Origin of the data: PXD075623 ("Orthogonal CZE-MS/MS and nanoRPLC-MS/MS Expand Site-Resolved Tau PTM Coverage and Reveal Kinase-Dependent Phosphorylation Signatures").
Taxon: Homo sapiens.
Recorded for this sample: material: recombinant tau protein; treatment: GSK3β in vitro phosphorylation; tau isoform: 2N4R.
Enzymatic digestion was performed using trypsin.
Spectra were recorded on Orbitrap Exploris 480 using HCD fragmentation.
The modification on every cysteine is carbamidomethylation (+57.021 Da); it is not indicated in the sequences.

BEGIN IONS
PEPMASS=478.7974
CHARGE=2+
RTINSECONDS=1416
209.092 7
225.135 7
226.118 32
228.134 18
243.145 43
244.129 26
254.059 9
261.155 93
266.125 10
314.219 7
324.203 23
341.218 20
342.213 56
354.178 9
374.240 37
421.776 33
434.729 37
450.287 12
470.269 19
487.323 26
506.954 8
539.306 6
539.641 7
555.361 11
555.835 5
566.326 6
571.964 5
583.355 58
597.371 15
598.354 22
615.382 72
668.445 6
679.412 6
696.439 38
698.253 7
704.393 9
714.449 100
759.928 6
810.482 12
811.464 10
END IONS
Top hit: GGKVQIINK
Certainty: high
PTMs: none; Calculated monoisotopic mass: 955.5815 Da; Cleavages seen: 8 of 8; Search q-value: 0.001; Neutral mass: 955.580 Da; Cleavage: one end was not made by the enzyme
Peak annotations: 714.449: y(6); 261.155: y(2); 615.382: y(5); 583.355: b(6); 342.213: b(4); 243.145: b(3); 696.439: b(7); 374.240: y(3); 421.776: y(7)^2; 226.118: b(3)-NH3; 487.323: y(4); 244.129: y(2)-NH3; 324.203: b(4)-H2O; 598.354: y(5)-NH3; 341.218: int VQI; 470.269: b(5); 228.134: int VQ; 450.287: y(8)^2; 810.482: b(8); 555.361: a(6); 314.219: a(4); 225.135: b(3)-H2O; 566.326: b(6)-NH3; 679.412: b(7)-NH3; 668.445: a(7)